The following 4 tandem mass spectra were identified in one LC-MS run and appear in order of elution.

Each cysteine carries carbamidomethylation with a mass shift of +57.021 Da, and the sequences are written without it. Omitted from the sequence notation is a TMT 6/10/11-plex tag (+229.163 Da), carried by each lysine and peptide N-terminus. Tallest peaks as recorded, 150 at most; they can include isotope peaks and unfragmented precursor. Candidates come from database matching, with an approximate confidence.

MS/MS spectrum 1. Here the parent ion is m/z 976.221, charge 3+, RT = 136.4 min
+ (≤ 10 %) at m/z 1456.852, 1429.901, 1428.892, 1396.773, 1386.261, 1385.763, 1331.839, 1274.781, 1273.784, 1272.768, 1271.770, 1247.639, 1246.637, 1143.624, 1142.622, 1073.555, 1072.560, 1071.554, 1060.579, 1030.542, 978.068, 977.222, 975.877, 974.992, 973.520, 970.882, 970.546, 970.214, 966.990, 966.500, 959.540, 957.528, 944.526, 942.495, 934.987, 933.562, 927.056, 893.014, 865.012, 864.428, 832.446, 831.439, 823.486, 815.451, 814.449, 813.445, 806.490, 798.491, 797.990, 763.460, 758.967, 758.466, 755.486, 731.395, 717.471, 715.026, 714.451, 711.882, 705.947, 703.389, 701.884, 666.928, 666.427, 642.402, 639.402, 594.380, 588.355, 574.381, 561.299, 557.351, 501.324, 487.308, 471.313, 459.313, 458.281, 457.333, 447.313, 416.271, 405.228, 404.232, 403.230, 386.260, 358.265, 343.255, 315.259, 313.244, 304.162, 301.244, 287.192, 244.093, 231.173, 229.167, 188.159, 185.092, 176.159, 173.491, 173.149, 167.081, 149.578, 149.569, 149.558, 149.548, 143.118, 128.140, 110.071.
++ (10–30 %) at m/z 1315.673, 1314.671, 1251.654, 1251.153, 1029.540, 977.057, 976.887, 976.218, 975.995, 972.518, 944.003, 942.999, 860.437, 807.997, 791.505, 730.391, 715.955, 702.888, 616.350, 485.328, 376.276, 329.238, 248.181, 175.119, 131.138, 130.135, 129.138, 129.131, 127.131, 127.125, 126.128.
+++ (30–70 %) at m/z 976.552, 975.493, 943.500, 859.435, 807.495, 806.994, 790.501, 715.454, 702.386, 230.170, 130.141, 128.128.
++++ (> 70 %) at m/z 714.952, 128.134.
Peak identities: 376.276 = y1+, 447.313 = y2+, 594.380 = y3+, 790.501 = y5+, 574.381 = y6++, 1331.839 = y8+, 666.427 = y8++, 1428.892 = y9+, 714.952 = y9++, 758.466 = y10++, 806.994 = y11++, 893.014 = y13++, 329.238 = b1+, 416.271 = b2+, 487.308 = b3+, 616.350 = b4+, 730.391 = b5+, 859.435 = b6+, 972.518 = b7+, 1029.540 = b8+, 1142.622 = b9+, 1314.671 = b11+, 358.265 = y1-H2O+, 705.947 = y9-H2O++, 797.990 = y11-H2O++, 301.244 = a1+, 459.313 = a3+, 588.355 = a4+, 831.439 = a6+, 944.526 = a7+, 970.214 = prec-H2O+++, 976.218 = prec+++, 167.081 = int(PS-H2O), 185.092 = int(PS), 244.093 = int(EN), 639.402 = int(PPSK), 823.486 = int(PSPPSK), 230.170 = whole tag, 126.128 = reporter, 127.125 = reporter, 127.131 = reporter, 128.128 = reporter, 128.134 = reporter, 128.140 = reporter, 129.131 = reporter, 129.138 = reporter, 130.135 = reporter, 130.141 = reporter, 131.138 = reporter, 231.173 = whole tag isotope, 666.928 = y8++ isotope, 715.454 = y9++ isotope, 715.955 = y9++ 2nd isotope, 731.395 = b5+ isotope, 758.967 = y10++ isotope, 791.505 = y5+ isotope, 798.491 = y11-H2O++ isotope, 807.495 = y11++ isotope, 807.997 = y11++ 2nd isotope, 832.446 = a6+ isotope, 860.437 = b6+ isotope, 970.546 = prec-H2O+++ isotope, 970.882 = prec-H2O+++ 2nd isotope, 973.520 = b7+ isotope, 976.552 = prec+++ isotope, 976.887 = prec+++ 2nd isotope, 977.222 = prec+++ 3rd isotope, 1030.542 = b8+ isotope, 1143.624 = b9+ isotope, 1315.673 = b11+ isotope, 1429.901 = y9+ isotope
Top hit: VSAENEIGIGDPSPPSKPVFAK
Confidence in the match: 99%
Other candidates: nothing close
Formula: C124[13C]12H219N28[15N]3O39
Calculated mass: 2925.6420 Da
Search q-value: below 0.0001

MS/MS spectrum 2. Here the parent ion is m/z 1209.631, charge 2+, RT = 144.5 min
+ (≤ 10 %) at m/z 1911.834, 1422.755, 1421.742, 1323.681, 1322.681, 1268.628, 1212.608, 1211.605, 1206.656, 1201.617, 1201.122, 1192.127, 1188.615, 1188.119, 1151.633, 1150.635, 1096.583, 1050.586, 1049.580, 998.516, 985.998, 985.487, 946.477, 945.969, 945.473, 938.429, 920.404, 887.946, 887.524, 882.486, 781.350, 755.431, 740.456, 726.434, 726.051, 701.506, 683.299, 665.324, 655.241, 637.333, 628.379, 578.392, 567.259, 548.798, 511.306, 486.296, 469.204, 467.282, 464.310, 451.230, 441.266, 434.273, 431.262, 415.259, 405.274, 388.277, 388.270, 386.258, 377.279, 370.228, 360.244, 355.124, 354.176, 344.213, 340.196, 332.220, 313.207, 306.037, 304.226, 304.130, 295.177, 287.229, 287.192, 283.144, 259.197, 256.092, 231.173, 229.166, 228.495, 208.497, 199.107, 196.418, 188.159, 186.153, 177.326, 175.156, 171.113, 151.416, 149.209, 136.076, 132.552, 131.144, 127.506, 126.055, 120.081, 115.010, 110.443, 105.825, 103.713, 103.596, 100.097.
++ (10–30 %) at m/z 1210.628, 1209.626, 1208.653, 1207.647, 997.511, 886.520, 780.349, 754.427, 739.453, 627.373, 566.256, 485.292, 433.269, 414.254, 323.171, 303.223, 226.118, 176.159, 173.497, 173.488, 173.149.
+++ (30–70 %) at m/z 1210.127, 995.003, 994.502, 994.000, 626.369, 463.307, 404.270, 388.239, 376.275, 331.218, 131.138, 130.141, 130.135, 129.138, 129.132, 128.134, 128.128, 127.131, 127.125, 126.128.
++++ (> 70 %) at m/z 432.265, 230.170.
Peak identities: 376.275 = y1+, 463.307 = y2+, 739.453 = y4+, 886.520 = y5+, 1049.580 = y6+, 1150.635 = y7+, 1207.647 = y8+, 1322.681 = y9+, 1421.742 = y10+, 945.473 = y14++, 994.000 = y15++, 331.218 = b1+, 432.265 = b2+, 626.369 = b4+, 754.427 = b5+, 882.486 = b6+, 997.511 = b7+, 1096.583 = b8+, 1211.605 = b9+, 1268.628 = b10+, 887.946 = y13-H2O++, 985.487 = y15-NH3++, 414.254 = b2-H2O+, 511.306 = b3-H2O+, 303.223 = a1+, 404.270 = a2+, 726.434 = a5+, 1201.122 = prec-NH3++, 1209.626 = prec++, 171.113 = int(TP-CO), 199.107 = int(TP), 226.118 = int(PQ), 323.171 = int(PPQ), 354.176 = int(PQQ), 451.230 = int(PPQQ), 469.204 = int(PQQD), 566.256 = int(PPQQD), 665.324 = int(PPQQDV), 683.299 = int(PQQDVD), 120.081 = Imm-F, 136.076 = Imm-Y, 230.170 = whole tag, 126.128 = reporter, 127.125 = reporter, 127.131 = reporter, 128.128 = reporter, 128.134 = reporter, 129.132 = reporter, 129.138 = reporter, 130.135 = reporter, 130.141 = reporter, 131.138 = reporter, 131.144 = reporter, 231.173 = whole tag isotope, 304.226 = a1+ isotope, 332.220 = b1+ isotope, 377.279 = y1+ isotope, 405.274 = a2+ isotope, 415.259 = b2-H2O+ isotope, 433.269 = b2+ isotope, 434.273 = b2+ 2nd isotope, 464.310 = y2+ isotope, 567.259 = int(PPQQD) isotope, 627.373 = b4+ isotope, 628.379 = b4+ 2nd isotope, 740.456 = y4+ isotope, 755.431 = b5+ isotope, 887.524 = y5+ isotope, 945.969 = y14++ isotope, 946.477 = y14++ 2nd isotope, 994.502 = y15++ isotope, 995.003 = y15++ 2nd isotope, 998.516 = b7+ isotope, 1050.586 = y6+ isotope, 1151.633 = y7+ isotope, 1201.617 = prec-NH3++ isotope, 1208.653 = y8+ isotope, 1210.127 = prec++ isotope, 1210.628 = prec++ 2nd isotope, 1212.608 = b9+ isotope, 1323.681 = y9+ isotope, 1422.755 = y10+ isotope
Top hit: TTPPQQDVDGTYFLYSK
Confidence in the match: 99%
Other candidates: nothing close
Formula: C105[13C]8H170N22[15N]2O34
Calculated mass: 2417.2520 Da
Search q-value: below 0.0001

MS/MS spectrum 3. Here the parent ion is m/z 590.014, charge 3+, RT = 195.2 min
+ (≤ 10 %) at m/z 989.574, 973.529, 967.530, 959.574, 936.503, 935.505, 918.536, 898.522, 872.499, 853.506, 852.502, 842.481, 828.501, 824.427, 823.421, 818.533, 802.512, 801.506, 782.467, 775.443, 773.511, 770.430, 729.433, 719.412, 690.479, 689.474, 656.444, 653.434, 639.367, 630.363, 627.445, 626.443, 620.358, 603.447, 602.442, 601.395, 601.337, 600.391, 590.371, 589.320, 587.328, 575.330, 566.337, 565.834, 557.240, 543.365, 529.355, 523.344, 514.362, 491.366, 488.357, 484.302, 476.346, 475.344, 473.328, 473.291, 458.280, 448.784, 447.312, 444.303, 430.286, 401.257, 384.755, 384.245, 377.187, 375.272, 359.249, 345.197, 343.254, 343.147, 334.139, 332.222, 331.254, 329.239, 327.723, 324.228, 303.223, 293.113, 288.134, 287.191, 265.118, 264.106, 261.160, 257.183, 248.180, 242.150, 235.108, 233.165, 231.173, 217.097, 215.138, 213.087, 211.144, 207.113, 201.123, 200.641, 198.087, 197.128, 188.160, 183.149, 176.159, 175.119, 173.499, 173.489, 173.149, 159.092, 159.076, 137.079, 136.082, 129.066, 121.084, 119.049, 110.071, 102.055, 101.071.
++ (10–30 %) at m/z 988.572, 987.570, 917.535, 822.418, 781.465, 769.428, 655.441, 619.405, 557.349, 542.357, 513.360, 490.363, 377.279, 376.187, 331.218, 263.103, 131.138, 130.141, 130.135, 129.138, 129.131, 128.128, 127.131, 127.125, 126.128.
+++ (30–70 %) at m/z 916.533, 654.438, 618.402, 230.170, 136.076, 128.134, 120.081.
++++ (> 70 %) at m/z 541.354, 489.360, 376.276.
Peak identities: 376.276 = y1+, 489.360 = y2+, 618.402 = y3+, 781.465 = y4+, 852.502 = y5+, 967.530 = y6+, 719.412 = y10++, 331.218 = b1+, 541.354 = b3+, 654.438 = b4+, 801.506 = b5+, 916.533 = b6+, 987.570 = b7+, 359.249 = y1-NH3+, 600.391 = y3-H2O+, 523.344 = b3-H2O+, 898.522 = b6-H2O+, 303.223 = a1+, 513.360 = a3+, 626.443 = a4+, 773.511 = a5+, 959.574 = a7+, 183.149 = int(PI-CO), 207.113 = int(AY-CO), 211.144 = int(PI), 233.165 = int(LF-CO), 235.108 = int(AY), 261.160 = int(LF), 263.103 = int(FD), 265.118 = int(YE-CO), 293.113 = int(YE), 324.228 = int(PIL), 334.139 = int(FDA), 376.187 = int(LFD), 102.055 = Imm-E, 120.081 = Imm-F, 136.076 = Imm-Y, 230.170 = whole tag, 126.128 = reporter, 127.125 = reporter, 127.131 = reporter, 128.128 = reporter, 128.134 = reporter, 129.131 = reporter, 129.138 = reporter, 130.135 = reporter, 130.141 = reporter, 131.138 = reporter, 121.084 = Imm-F isotope, 137.079 = Imm-Y isotope, 231.173 = whole tag isotope, 264.106 = int(FD) isotope, 332.222 = b1+ isotope, 377.187 = int(LFD) isotope, 377.279 = y1+ isotope, 490.363 = y2+ isotope, 491.366 = y2+ 2nd isotope, 514.362 = a3+ isotope, 542.357 = b3+ isotope, 543.365 = b3+ 2nd isotope, 601.395 = y3-H2O+ isotope, 619.405 = y3+ isotope, 627.445 = a4+ isotope, 655.441 = b4+ isotope, 656.444 = b4+ 2nd isotope, 782.467 = y4+ isotope, 802.512 = b5+ isotope, 853.506 = y5+ isotope, 917.535 = b6+ isotope, 918.536 = b6+ 2nd isotope, 988.572 = b7+ isotope, 989.574 = b7+ 2nd isotope
Top hit: TPILFDAYEIK
Confidence in the match: 99%
Other candidates: nothing close
Formula: C79[13C]8H136N14[15N]2O22
Calculated mass: 1767.0224 Da
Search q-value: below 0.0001

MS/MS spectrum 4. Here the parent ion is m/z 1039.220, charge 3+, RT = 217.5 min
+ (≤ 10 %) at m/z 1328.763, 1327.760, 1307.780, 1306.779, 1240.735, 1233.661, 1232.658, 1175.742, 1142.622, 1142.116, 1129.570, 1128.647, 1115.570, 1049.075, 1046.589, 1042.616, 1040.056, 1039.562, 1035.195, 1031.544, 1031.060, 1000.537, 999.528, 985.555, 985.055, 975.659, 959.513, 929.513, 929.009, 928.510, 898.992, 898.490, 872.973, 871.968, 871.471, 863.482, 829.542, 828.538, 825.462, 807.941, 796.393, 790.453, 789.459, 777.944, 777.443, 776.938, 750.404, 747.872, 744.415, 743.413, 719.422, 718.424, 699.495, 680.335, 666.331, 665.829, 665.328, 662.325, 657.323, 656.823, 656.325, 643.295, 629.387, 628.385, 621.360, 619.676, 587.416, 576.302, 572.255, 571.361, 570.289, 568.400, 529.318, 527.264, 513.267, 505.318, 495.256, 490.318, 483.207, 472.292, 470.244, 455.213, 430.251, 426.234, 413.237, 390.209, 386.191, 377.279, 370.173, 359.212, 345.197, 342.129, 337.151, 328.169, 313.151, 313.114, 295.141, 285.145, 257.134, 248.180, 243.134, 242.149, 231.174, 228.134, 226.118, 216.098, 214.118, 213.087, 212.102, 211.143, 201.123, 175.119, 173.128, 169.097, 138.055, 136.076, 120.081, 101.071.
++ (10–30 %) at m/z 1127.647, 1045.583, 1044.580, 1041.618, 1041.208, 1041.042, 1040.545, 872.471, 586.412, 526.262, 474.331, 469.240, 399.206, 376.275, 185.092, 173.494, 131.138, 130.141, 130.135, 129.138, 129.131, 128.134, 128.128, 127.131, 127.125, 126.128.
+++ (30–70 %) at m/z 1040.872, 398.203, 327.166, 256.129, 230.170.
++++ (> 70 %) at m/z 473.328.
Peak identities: 175.119 = y1+, 718.424 = y6+, 789.459 = y7+, 1044.580 = y10+, 1232.658 = y12+, 430.251 = b2+, 529.318 = b3+, 628.385 = b4+, 743.413 = b5+, 871.471 = b6+, 999.528 = b7+, 101.071 = Imm-Q, 136.076 = Imm-Y, 230.170 = whole tag, 126.128 = reporter, 127.125 = reporter, 127.131 = reporter, 128.128 = reporter, 128.134 = reporter, 129.131 = reporter, 129.138 = reporter, 130.135 = reporter, 130.141 = reporter, 131.138 = reporter, 231.174 = whole tag isotope, 629.387 = b4+ isotope, 744.415 = b5+ isotope, 1000.537 = b7+ isotope, 1045.583 = y10+ isotope, 1046.589 = y10+ 2nd isotope, 1233.661 = y12+ isotope
Top hit: AEVVDQQDNTLSLQLSTPASAPIGLYR
Confidence in the match: 90%
Other candidates: nothing close
Formula: C133[13C]4H224N35[15N]O46
Calculated mass: 3114.6400 Da
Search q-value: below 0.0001

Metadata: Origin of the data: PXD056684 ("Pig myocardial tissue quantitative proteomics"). In terms of species, the sample is from Sus scrofa domesticus. Sample conditions: strain: Large White; material: myocardial tissue. Digestion of the proteins employed trypsin. Spectra from Orbitrap Fusion, fragmentation method HCD.